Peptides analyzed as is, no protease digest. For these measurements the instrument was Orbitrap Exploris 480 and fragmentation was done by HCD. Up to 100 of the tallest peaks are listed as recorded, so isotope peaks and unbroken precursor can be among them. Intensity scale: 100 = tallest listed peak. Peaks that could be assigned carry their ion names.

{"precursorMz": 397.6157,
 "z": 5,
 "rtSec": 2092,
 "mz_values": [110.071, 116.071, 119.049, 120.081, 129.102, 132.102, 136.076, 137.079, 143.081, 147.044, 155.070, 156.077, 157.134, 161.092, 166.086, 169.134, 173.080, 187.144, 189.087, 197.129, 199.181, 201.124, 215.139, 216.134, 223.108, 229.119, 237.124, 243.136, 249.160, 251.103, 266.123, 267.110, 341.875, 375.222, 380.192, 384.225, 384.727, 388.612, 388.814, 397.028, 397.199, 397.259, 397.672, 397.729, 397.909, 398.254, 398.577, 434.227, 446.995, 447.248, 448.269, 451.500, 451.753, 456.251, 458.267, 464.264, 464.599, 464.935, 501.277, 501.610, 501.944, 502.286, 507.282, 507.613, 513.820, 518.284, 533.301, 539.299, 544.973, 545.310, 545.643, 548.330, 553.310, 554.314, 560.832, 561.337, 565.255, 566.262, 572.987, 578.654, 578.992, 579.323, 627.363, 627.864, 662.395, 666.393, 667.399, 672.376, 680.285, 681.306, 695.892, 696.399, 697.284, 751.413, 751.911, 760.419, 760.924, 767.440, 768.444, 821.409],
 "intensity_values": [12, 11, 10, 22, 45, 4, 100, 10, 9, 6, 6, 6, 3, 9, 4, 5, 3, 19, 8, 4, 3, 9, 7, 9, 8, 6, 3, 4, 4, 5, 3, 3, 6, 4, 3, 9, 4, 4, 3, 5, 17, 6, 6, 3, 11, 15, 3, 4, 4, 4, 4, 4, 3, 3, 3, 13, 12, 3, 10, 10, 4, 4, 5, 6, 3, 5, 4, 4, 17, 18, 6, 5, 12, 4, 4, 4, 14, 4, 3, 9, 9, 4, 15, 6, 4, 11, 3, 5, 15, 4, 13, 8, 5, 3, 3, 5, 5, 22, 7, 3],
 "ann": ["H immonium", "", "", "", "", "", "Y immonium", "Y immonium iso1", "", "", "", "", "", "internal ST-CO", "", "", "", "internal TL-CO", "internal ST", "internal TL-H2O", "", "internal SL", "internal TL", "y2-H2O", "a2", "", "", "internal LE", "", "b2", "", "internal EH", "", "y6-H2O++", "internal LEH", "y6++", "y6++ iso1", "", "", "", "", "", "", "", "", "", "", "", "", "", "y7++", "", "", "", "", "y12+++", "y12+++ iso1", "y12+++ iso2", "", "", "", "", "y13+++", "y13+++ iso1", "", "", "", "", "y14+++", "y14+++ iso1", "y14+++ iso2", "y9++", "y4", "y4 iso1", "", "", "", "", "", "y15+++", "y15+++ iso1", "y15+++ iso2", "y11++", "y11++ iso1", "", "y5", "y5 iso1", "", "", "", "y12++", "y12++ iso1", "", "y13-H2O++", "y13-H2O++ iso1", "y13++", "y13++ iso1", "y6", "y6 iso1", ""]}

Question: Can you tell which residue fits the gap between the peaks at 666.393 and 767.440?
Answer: Measured gap 101.047 versus residue mass 101.048: a match to threonine (T).

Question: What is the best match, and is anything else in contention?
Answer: YSTLEHGTSLKTLYRKS, probability 99%